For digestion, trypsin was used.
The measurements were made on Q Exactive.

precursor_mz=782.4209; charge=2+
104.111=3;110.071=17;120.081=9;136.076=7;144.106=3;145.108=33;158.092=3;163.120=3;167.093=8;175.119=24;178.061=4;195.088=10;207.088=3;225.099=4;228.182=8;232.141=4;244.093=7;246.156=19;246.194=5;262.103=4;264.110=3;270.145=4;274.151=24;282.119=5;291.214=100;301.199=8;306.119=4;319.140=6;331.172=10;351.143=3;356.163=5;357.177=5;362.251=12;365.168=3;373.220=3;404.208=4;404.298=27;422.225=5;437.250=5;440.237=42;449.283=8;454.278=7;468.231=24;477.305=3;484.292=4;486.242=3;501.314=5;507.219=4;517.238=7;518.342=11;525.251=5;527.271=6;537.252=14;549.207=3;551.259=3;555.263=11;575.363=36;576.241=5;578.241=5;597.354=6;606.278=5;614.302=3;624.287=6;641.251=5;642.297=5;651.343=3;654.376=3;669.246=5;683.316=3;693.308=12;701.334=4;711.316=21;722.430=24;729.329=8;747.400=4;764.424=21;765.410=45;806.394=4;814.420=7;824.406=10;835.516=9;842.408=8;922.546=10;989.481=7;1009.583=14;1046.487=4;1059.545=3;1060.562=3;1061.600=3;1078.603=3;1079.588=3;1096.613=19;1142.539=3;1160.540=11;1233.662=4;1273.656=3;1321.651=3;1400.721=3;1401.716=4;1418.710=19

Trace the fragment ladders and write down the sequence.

The precursor sits at m/z 782.4209 with charge 2+, so the neutral mass is 1562.827 Da.

The y ladder begins at 19.018 (water plus a proton) and is read from the C-terminus:
y1 291.214: +272.196 = K(+144.10)
y2 404.298: +113.084 = L/I
y3 518.342: +114.044 = N
y4 575.363: +57.021 = G
y5 722.430: +147.067 = F
y6 835.516: +113.086 = L/I
y7 922.546: +87.030 = S
y8 1009.583: +87.037 = S
y9 1096.613: +87.030 = S
y10 1233.662: +137.049 = H
Last y ion to MH+: 330.17 = possibly W, or A + D, or E + G, after taking off the terminal +144.10

The b series goes from the N-terminus, and its starting value is a proton (1.007):
b1 274.151: +273.144 = E with the terminal +144.10
b2 331.172: +57.021 = G
b3 468.231: +137.059 = H
b4 555.263: +87.032 = S
b5 642.297: +87.034 = S
b6 729.329: +87.032 = S
b7 842.408: +113.079 = L/I
b8 989.481: +147.073 = F
b9 1046.487: +57.006 = G
b10 1160.540: +114.053 = N
Spacing between the final b ion and MH+ minus water: 385.28 = possibly K(+144.10) + L/I

The peptide comes out as [+144.1021]-EGHSSSLFGNIK[+144.1021], calculated mass 1562.830 Da. The ladders do not distinguish L from I.

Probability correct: 0.99
Ion assignments:
| m/z | ion |
|---|---|
| 110.07 | imm. H |
| 120.08 | imm. F |
| 145.11 | tag ion |
| 167.09 | int(GH-CO) |
| 195.09 | int(GH) |
| 207.09 | int(HS-H2O) |
| 225.10 | int(HS) |
| 244.09 | int(SSS-H2O) |
| 246.16 | a1 |
| 262.10 | int(SSS) |
| 264.11 | int(GHS-H2O) |
| 274.15 | b1 |
| 282.12 | int(GHS) |
| 291.21 | y1 |
| 319.14 | int(FGN) |
| 331.17 | b2 |
| 356.16 | b6-H2O 2+ |
| 365.17 | b6 2+ |
| 404.30 | y2 |
| 440.24 | a3 |
| 468.23 | b3 |
| 486.24 | b8-H2O 2+ |
| 501.31 | y3-NH3 |
| 518.34 | y3 |
| 527.27 | a4 |
| 537.25 | b4-H2O |
| 555.26 | b4 |
| 575.36 | y4 |
| 614.30 | a5 |
| 624.29 | b5-H2O |
| 642.30 | b5 |
| 701.33 | a6 |
| 711.32 | b6-H2O |
| 722.43 | y5 |
| 729.33 | b6 |
| 814.42 | a7 |
| 824.41 | b7-H2O |
| 835.52 | y6 |
| 842.41 | b7 |
| 922.55 | y7 |
| 989.48 | b8 |
| 1009.58 | y8 |
| 1046.49 | b9 |
| 1078.60 | y9-H2O |
| 1079.59 | y9-NH3 |
| 1096.61 | y9 |
| 1142.54 | b10-H2O |
| 1160.54 | b10 |
| 1233.66 | y10 |
| 1273.66 | y11-NH3 |